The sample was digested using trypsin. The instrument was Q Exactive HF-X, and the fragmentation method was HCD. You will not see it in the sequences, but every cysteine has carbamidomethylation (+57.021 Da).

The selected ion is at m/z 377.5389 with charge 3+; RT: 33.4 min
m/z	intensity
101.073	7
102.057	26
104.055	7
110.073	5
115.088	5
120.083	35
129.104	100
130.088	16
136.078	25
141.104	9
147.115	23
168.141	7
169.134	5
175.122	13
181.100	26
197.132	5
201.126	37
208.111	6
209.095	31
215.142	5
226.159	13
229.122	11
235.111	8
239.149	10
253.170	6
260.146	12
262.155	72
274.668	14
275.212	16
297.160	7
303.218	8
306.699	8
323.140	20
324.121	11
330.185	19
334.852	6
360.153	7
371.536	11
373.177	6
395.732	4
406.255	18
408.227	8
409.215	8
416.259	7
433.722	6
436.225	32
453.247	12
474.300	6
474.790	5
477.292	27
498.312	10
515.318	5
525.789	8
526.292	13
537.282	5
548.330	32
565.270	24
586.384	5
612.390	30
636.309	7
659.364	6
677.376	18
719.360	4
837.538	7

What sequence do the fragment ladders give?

In neutral form, the 3+ precursor at m/z 377.5389 has a mass of 1129.595 Da.

Beginning at water plus a proton (19.018), read the y ions from the C-terminus:
y1 147.115: +128.097 = K
y2 275.212: +128.097 = K
y3 406.255: +131.043 = M
y4 477.292: +71.037 = A
y5 548.330: +71.038 = A
y6 677.376: +129.046 = E
Delta (MH+ - last y): 453.23 = a gap (residues unknown)

So far the sequence reads <gap 453.23>EAAMKK, with masses in place of the unread parts.

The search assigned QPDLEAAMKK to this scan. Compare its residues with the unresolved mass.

QPDL weighs 453.222, for the gap of 453.23.
Peptide mass: 1129.580 Da (calculated).

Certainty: very strong
Fragment ions: 129.104 = y1-H2O; 436.225 = b4-H2O; 548.330 = y5; 209.095 = b2-NH3; 477.292 = y4; 102.057 = imm. E; 565.270 = b5-H2O; 147.115 = y1; 323.140 = b3-H2O; 330.185 = y6-H2O²⁺; 406.255 = y3; 677.376 = y6; 275.212 = y2; 130.088 = y1-NH3; 274.668 = y5²⁺; 453.247 = y8²⁺; 324.121 = b3-NH3; 371.536 = parent-H2O³⁺; 239.149 = y4²⁺; 101.073 = a1; 104.055 = imm. M; 636.309 = b6-H2O; 334.852 = y9³⁺; 208.111 = b2-H2O; 659.364 = y6-H2O; 395.732 = y7²⁺